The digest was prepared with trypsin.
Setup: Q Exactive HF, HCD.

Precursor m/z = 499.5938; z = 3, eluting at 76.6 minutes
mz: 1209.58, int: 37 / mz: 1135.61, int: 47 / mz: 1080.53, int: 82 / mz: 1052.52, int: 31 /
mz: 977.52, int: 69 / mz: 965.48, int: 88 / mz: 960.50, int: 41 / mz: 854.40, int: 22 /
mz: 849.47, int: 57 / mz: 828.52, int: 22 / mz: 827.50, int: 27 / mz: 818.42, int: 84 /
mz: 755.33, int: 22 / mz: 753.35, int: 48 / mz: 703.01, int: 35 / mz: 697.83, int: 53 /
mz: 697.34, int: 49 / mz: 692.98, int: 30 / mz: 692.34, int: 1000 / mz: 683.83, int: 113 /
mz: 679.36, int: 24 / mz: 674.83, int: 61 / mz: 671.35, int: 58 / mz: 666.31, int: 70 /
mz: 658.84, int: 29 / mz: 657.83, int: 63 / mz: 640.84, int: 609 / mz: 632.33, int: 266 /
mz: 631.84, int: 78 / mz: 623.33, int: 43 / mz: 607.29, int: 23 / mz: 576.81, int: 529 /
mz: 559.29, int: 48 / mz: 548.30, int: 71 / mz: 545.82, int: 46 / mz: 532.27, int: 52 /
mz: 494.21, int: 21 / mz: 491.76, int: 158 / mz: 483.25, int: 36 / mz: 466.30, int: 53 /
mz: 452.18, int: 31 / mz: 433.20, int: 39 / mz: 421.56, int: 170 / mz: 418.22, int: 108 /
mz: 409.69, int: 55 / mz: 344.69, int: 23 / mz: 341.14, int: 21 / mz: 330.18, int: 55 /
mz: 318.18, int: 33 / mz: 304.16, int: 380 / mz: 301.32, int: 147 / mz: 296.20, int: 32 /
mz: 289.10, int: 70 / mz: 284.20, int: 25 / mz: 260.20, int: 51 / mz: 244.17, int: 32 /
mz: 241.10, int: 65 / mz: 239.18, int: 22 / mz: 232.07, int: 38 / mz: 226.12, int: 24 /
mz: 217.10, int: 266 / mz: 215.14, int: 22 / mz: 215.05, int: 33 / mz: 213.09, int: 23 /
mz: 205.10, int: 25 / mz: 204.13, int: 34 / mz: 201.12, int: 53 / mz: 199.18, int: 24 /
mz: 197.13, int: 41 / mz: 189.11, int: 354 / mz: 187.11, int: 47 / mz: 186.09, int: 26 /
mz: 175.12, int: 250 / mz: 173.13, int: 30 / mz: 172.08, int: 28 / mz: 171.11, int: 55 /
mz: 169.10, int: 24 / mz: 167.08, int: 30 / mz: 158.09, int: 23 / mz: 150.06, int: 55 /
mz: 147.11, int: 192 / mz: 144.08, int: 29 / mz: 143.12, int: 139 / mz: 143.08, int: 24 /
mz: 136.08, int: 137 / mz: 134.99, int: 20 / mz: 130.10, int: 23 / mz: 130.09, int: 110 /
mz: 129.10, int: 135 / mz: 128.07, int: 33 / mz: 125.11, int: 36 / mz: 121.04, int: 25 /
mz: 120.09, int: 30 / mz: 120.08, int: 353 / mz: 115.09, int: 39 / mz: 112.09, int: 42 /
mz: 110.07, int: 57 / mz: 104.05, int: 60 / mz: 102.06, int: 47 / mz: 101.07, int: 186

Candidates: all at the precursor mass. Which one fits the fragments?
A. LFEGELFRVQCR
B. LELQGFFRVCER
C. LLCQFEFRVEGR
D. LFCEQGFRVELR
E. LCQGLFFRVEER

Answer E: LCQGLFFRVEER.

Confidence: almost certain
Annotation: y11++ = 692.34 | y10++ = 640.84 | y9++ = 576.81 | y2 = 304.16 | a2 = 189.11 | F immonium = 120.08 | b2 = 217.10 | y10-NH3++ = 632.33 | y1 = 175.12 | Q immonium = 101.07 | y7++ = 491.76 | internal-GL-CO = 143.12 | y11-NH3++ = 683.83 | y6++ = 418.22 | y6-NH3 = 818.42 | y10-H2O++ = 631.84 | y8++ = 548.30 | internal-CQG = 289.10 | y5-NH3 = 671.35 | internal-GL = 171.11 | y4 = 532.27 | E immonium = 102.06 | R-NH3 immonium = 112.09 | y3 = 433.20 | internal-CQ = 232.07 | internal-GLF = 318.18 | internal-QG = 186.09 | y5++ = 344.69 | y1-NH3 = 158.09